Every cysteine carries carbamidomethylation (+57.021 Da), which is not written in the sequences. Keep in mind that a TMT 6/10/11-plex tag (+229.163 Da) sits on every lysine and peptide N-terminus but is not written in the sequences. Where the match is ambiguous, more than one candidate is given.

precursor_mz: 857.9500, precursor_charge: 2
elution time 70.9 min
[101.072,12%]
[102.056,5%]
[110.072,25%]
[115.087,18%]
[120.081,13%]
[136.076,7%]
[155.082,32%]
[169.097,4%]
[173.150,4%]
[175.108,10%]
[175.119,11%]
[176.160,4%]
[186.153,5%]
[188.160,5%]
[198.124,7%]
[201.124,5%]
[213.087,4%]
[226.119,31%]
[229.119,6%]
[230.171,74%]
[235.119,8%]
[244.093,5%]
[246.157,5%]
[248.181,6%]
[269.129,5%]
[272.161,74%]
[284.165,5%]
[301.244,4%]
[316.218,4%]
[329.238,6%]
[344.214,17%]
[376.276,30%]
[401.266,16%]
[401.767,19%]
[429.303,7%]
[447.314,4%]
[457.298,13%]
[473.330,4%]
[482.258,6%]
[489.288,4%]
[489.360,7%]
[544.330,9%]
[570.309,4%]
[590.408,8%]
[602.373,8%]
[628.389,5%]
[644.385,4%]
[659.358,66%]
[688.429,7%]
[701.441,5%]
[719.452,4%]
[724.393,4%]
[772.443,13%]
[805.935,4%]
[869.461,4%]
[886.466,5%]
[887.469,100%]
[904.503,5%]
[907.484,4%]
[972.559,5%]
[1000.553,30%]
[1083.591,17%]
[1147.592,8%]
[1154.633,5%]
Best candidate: NLSDIDLM[Oxidation]APQPGV (99%)
Mods: oxidation on M8; Monoisotopic mass: 1713.8810 Da; Precursor error: +2.6 ppm; Share of listed intensity explained: 64%; Bonds covered: 10 of 13; Taxon: Mus musculus; Measured neutral mass: 1713.885 Da
Interpreted peaks:
m/z 101.07: Imm-Q
m/z 155.08: internal PG
m/z 169.10: internal AP
m/z 175.11: y2
m/z 198.12: internal PQ-28
m/z 201.12: internal LS
m/z 226.12: internal PQ
m/z 229.12: internal DI
m/z 230.17: whole tag
m/z 272.16: y3
m/z 316.22: a1
m/z 344.21: b1
m/z 429.30: a2
m/z 457.30: b2
m/z 544.33: b3
m/z 659.36: b4
m/z 772.44: b5
m/z 869.46: b6-18
m/z 887.47: b6
m/z 972.56: a7
m/z 1000.55: b7
m/z 1083.59: b8-64
m/z 1147.59: b8
m/z 1154.63: b9-64
Probably co-isolated: TTGIVLDSGDGVTHNVPIYEGYALPHAIMR (4+), giving y1 175.12, b3 489.29, b4 602.37, b5 701.44, y6 724.39

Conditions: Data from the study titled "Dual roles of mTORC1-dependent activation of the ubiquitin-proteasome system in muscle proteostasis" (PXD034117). Species: Mus musculus. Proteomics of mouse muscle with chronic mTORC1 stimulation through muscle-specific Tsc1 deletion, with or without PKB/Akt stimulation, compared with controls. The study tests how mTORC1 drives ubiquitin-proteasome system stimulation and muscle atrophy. Experimental condition: material: skeletal muscle. The protein sample was treated with trypsin for digestion. Spectrometer: Q Exactive HF.